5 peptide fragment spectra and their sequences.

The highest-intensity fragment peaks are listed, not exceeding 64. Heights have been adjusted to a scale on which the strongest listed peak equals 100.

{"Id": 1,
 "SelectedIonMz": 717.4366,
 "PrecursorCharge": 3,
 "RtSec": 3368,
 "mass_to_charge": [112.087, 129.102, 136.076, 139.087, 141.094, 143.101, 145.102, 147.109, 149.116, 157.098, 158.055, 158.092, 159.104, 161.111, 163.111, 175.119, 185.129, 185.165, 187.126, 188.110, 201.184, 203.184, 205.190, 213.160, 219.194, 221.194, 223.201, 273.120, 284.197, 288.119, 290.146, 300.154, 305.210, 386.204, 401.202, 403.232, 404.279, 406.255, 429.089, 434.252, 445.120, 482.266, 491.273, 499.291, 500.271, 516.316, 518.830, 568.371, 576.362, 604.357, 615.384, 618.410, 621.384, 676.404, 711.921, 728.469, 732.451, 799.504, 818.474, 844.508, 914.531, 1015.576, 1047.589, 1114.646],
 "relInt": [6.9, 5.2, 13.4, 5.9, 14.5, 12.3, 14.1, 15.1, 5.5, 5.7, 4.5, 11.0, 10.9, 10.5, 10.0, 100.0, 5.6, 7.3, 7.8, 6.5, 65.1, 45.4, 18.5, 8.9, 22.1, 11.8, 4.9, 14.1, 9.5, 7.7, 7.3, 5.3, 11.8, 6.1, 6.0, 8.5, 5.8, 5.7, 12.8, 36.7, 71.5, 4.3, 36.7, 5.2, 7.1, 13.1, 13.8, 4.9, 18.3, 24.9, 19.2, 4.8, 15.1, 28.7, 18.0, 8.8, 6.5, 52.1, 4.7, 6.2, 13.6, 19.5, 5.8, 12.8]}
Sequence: (itraq8)-EGLK(itraq8)VTDAIVLLDR
Match confidence: high, 99%
Peak labels: 175.119 y1 | 290.146 y2 | 403.232 y3 | 516.316 y4 | 615.384 y5 | 728.469 y6 | 799.504 y7 | 914.531 y8 | 1015.576 y9 | 1114.646 y10 | 434.252 b1 | 491.273 b2 | 604.357 b3 | 518.830 b4(2+) | 568.371 b5(2+) | 676.404 b7(2+) | 711.921 b8(2+) | 158.092 y1-NH3 | 273.120 y2-NH3 | 386.204 y3-NH3 | 499.291 y4-NH3 | 406.255 a1 | 576.362 a3 | 185.129 internal-AI | 185.165 internal-IV-CO | 213.160 internal-IV | 284.197 internal-AIV | 288.119 internal-TDA | 300.154 internal-DAI | 401.202 internal-TDAI | 112.087 imm R-NH3 | 305.210 tag ion

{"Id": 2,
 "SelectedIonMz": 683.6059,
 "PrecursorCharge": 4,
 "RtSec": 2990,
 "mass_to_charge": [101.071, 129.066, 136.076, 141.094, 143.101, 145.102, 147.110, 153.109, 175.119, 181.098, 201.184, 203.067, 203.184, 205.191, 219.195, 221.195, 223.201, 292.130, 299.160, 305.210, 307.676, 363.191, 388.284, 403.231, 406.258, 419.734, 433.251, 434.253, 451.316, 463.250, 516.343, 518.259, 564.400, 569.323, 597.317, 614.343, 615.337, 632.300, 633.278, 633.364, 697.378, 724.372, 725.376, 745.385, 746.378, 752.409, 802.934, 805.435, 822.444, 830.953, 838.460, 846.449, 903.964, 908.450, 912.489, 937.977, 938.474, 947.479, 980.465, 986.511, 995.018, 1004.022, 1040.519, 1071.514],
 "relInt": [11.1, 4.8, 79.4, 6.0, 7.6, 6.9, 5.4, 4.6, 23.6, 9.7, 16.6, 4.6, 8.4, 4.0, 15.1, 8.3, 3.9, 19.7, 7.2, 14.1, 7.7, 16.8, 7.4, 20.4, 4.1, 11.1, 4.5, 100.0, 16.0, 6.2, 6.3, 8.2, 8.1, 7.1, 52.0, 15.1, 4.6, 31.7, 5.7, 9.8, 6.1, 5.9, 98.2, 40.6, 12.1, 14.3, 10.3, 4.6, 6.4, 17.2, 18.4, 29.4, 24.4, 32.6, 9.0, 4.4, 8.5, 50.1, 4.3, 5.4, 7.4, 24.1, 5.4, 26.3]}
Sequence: (itraq8)-EYQLSDSTK(itraq8)YYLNDLDR
Match confidence: high, 99%
Peak labels: 175.119 y1 | 403.231 y3 | 518.259 y4 | 632.300 y5 | 745.385 y6 | 908.450 y7 | 1071.514 y8 | 752.409 y9(2+) | 802.934 y10(2+) | 846.449 y11(2+) | 903.964 y12(2+) | 947.479 y13(2+) | 1004.022 y14(2+) | 434.253 b1 | 597.317 b2 | 725.376 b3 | 838.460 b4 | 1040.519 b6 | 830.953 b9(2+) | 912.489 b10(2+) | 938.474 y13-H2O(2+) | 995.018 y14-H2O(2+) | 822.444 b9-NH3(2+) | 406.258 a1 | 569.323 a2 | 697.378 a3 | 203.067 internal-SD | 292.130 internal-YQ | 101.071 imm Q | 136.076 imm Y | 305.210 tag ion | 746.378 y6 iso1

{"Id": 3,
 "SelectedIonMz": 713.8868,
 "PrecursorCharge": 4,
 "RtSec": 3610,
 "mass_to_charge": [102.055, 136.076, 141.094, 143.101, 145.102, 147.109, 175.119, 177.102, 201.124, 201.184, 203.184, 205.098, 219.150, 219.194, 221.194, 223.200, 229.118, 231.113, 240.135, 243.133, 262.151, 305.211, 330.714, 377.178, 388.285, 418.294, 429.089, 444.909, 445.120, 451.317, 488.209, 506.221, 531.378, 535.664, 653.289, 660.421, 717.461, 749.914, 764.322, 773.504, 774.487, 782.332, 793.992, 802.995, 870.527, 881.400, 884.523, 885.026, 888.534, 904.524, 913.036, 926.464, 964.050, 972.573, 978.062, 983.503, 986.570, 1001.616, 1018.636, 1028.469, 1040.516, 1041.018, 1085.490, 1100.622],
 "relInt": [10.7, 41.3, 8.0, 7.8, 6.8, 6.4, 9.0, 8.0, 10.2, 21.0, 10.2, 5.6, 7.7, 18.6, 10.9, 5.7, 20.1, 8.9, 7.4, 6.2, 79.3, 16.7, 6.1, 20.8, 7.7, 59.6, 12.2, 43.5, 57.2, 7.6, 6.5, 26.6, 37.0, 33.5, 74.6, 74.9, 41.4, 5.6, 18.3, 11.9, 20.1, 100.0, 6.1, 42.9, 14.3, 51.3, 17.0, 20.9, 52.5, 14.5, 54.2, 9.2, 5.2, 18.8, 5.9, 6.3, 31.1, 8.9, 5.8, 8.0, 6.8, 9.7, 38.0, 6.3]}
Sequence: (itraq8)-LLEIDLK(itraq8)NGYGFVEFEDSR
Match confidence: high, 99%
Peak labels: 175.119 y1 | 262.151 y2 | 377.178 y3 | 506.221 y4 | 653.289 y5 | 782.332 y6 | 881.400 y7 | 1028.469 y8 | 1085.490 y9 | 926.464 y13(2+) | 1040.516 y15(2+) | 418.294 b1 | 531.378 b2 | 660.421 b3 | 773.504 b4 | 888.534 b5 | 1001.616 b6 | 717.461 b7(2+) | 774.487 b8(2+) | 802.995 b9(2+) | 884.523 b10(2+) | 913.036 b11(2+) | 986.570 b12(2+) | 1100.622 b14(2+) | 488.209 y4-H2O | 764.322 y6-H2O | 870.527 b5-H2O | 793.992 b9-H2O(2+) | 904.524 b11-NH3(2+) | 978.062 b12-NH3(2+) | 177.102 internal-GF-CO | 201.124 internal-ID-CO | 205.098 internal-GF | 229.118 internal-ID | 243.133 internal-LE | 102.055 imm E | 136.076 imm Y | 305.211 tag ion | 885.026 b10(2+) iso1 | 1041.018 y15(2+) iso1

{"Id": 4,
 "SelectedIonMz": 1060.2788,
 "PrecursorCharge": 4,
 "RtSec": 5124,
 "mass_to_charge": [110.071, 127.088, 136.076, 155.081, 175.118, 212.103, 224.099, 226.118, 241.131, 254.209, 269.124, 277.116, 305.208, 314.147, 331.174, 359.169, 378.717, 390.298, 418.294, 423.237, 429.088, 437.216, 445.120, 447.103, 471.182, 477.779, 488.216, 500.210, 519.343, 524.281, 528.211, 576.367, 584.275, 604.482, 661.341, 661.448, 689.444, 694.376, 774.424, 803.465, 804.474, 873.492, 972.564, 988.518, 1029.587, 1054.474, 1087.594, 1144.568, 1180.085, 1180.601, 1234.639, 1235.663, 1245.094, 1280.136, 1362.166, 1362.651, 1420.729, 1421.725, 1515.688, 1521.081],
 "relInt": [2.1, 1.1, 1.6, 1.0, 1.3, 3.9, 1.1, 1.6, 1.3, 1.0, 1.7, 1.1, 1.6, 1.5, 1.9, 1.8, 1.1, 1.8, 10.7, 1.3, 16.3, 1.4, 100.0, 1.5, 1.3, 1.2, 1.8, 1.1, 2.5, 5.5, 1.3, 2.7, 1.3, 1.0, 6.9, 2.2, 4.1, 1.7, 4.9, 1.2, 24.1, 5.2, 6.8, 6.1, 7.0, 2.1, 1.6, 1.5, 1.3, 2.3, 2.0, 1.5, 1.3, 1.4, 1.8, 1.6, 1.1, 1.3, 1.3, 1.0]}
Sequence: (itraq8)-ITGLDPAGPNFEYAEAPSRLSPDDADFVDVLHTFTR
Match confidence: high, 99%
Peak labels: 175.118 y1 | 423.237 y3 | 524.281 y4 | 661.341 y5 | 331.174 y5(2+) | 774.424 y6 | 873.492 y7 | 988.518 y8 | 1087.594 y9 | 1420.729 y12 | 1144.568 y20(2+) | 1180.085 y21(2+) | 1280.136 y23(2+) | 418.294 b1 | 519.343 b2 | 576.367 b3 | 689.444 b4 | 804.474 b5 | 972.564 b7 | 1029.587 b8 | 390.298 a1 | 661.448 a4 | 226.118 internal-PAG | 269.124 internal-GPN | 359.169 internal-PNF | 437.216 internal-PAGPN | 488.216 internal-PNFE | 584.275 internal-PAGPNF | 110.071 imm H | 136.076 imm Y | 305.208 tag ion | 1180.601 y21(2+) iso1 | 1421.725 y12 iso1

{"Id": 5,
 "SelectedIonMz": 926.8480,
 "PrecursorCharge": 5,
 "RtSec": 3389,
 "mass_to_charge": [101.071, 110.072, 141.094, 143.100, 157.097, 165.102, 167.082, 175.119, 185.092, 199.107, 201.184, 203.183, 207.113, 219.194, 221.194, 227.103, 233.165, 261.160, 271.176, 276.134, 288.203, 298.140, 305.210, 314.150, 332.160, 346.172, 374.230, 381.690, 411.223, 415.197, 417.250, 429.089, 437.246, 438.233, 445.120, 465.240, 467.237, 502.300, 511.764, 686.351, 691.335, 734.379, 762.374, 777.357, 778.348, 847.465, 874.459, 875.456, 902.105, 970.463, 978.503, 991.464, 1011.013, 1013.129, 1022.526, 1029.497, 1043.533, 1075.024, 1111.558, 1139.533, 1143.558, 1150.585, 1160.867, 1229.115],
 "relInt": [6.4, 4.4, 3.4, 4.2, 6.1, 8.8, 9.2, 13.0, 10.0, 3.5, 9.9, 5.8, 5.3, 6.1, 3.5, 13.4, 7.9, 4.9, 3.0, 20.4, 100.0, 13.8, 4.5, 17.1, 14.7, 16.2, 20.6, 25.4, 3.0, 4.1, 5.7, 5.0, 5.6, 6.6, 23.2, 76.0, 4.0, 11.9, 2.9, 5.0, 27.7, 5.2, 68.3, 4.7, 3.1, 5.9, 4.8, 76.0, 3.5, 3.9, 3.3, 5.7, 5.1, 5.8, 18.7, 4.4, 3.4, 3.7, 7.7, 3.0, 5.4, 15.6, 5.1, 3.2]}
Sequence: (itraq8)-C(cam)PEALFQPSFLGM(ox)ESC(cam)GIHETTFNSIM(ox)K(itraq8)C(cam)DVDIR
Match confidence: fairly high, 90%
Peak labels: 175.119 y1 | 288.203 y2 | 502.300 y4 | 777.357 y6 | 1075.024 y15(2+) | 1143.558 y16(2+) | 1160.867 y27(3+) | 465.240 b1 | 691.335 b3 | 762.374 b4 | 875.456 b5 | 1022.526 b6 | 1150.585 b7 | 271.176 y2-NH3 | 1111.558 y16-CH4SO(2+) | 437.246 a1 | 734.379 a4 | 847.465 a5 | 157.097 internal-PS-CO | 167.082 internal-PS-H2O | 185.092 internal-PS | 199.107 internal-PE-CO | 227.103 internal-PE | 233.165 internal-LF-CO | 261.160 internal-LF | 276.134 internal-FQ | 298.140 internal-PEA | 314.150 internal-PSF-H2O | 332.160 internal-PSF | 411.223 internal-PEAL | 686.351 internal-PEALFQ | 101.071 imm Q | 110.072 imm H | 305.210 tag ion | 778.348 y6 iso1

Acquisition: Sample species: Rattus rattus. Cleavage enzyme: trypsin. Measured on LTQ Orbitrap Velos (HCD).